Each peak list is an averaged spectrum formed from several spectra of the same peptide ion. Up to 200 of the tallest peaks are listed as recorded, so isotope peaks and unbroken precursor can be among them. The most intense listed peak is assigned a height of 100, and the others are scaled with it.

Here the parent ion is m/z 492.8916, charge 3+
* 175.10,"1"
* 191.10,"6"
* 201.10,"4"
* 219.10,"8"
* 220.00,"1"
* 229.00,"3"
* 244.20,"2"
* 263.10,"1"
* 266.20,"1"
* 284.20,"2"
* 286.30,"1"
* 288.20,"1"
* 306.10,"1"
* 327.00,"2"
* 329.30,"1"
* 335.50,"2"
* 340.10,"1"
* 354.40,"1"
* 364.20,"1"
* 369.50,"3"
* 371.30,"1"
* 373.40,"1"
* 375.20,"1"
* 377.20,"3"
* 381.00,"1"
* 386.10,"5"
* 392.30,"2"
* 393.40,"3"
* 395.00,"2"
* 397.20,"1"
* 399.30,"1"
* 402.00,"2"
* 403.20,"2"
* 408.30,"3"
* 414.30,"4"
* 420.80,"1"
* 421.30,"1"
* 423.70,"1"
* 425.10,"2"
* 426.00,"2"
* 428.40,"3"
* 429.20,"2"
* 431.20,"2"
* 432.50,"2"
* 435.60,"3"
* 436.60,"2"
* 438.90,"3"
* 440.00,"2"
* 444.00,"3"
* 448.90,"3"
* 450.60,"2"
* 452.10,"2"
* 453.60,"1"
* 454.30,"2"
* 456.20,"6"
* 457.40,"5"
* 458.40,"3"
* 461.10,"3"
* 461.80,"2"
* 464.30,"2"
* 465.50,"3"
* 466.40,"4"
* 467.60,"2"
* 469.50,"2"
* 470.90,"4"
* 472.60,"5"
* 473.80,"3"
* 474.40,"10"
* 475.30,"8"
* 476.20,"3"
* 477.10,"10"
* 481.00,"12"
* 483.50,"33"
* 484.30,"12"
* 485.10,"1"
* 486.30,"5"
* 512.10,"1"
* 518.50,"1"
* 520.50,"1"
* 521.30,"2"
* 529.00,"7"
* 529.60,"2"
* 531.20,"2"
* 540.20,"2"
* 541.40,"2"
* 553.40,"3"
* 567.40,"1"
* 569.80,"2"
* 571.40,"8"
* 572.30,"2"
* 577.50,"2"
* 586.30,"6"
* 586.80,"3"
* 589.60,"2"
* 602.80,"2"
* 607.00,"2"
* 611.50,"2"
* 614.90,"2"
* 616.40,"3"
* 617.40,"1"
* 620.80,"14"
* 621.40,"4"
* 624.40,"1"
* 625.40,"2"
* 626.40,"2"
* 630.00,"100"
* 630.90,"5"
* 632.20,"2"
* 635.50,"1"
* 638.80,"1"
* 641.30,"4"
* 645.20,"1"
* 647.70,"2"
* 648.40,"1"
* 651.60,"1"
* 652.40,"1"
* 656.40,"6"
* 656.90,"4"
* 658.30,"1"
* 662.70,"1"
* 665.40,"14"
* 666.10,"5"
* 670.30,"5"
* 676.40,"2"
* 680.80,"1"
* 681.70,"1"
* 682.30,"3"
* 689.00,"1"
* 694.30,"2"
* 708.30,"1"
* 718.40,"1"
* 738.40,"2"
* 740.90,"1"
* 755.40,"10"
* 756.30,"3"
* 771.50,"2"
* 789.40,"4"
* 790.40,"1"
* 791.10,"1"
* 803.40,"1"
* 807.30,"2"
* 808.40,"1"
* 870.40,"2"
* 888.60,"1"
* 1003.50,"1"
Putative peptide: FASDGESLVDGDHK
Match probability: 99%
Calculated monoisotopic mass: 1475.6529 Da | Taxon: Schizosaccharomyces pombe | Stretches of unproven order: D4-S7, V9-D10, G11-K14
Labelled peaks: 201.10 = b2-H2O | 219.10 = b2 | 456.20 = y4 | 586.30 = y11++ | 620.80 = y12-H2O++ | 630.00 = y12++ | 665.40 = y13++ | 670.30 = y6 | 694.30 = b7

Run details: Organism of origin: Schizosaccharomyces pombe. Fragmentation was carried out by CID. Fragments were measured at unit resolution, so match them within 0.5 m/z.